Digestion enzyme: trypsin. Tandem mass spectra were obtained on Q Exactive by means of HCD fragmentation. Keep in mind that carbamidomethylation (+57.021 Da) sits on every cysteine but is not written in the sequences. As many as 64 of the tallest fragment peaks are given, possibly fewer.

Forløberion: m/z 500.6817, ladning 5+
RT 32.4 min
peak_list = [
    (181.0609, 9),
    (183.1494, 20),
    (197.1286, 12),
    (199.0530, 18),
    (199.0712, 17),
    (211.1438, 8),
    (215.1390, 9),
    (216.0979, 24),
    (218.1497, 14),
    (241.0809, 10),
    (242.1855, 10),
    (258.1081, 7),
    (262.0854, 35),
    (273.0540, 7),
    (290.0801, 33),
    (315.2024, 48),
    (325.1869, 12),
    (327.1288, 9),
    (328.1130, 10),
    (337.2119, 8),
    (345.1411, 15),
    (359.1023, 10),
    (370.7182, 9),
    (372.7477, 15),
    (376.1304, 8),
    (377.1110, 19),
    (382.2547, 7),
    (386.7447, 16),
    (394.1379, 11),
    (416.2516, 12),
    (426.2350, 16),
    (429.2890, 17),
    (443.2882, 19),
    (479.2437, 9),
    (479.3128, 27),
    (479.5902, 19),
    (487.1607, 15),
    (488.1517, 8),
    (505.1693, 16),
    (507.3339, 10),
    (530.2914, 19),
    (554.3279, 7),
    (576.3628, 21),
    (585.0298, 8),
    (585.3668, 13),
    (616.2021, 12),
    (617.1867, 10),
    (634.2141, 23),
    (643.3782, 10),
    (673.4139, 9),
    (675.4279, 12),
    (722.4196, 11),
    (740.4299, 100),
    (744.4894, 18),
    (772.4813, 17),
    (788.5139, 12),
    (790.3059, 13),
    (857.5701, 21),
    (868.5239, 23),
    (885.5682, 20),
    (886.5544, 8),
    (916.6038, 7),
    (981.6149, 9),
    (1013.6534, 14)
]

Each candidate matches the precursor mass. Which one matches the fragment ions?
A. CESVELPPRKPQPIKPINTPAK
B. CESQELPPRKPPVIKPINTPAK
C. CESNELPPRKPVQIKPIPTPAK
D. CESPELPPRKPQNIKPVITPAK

B = CESQELPPRKPPVIKPINTPAK. Ion types: b and y; matched: 11 for A, 14 for B, 5 for C and 5 for D.

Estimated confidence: secure, 99%
Annotated peaks:
  183.15 internal-LP-CO
  197.13 internal-PV
  211.14 internal-LP
  216.10 internal-SQ
  218.15 y2
  242.19 internal-IK
  258.11 internal-QE
  262.09 a2
  290.08 b2
  315.20 y3
  325.19 internal-PIN
  327.13 internal-ESQ-H2O
  345.14 internal-ESQ
  359.10 b3-H2O
  370.72 y7 2+
  377.11 b3
  382.25 internal-PRK
  416.25 y4
  426.24 internal-PINT
  487.16 b4-H2O
  505.17 b4
  530.29 y5
  576.36 internal-PPRKP
  585.03 y16 3+
  585.37 y16 3+ isotope
  616.20 b5-H2O
  617.19 b5-NH3
  634.21 b5
  643.38 y6
  673.41 internal-PPRKPP
  675.43 internal-PRKPPV
  722.42 y7-H2O
  740.43 y7
  868.52 y8
  981.61 y9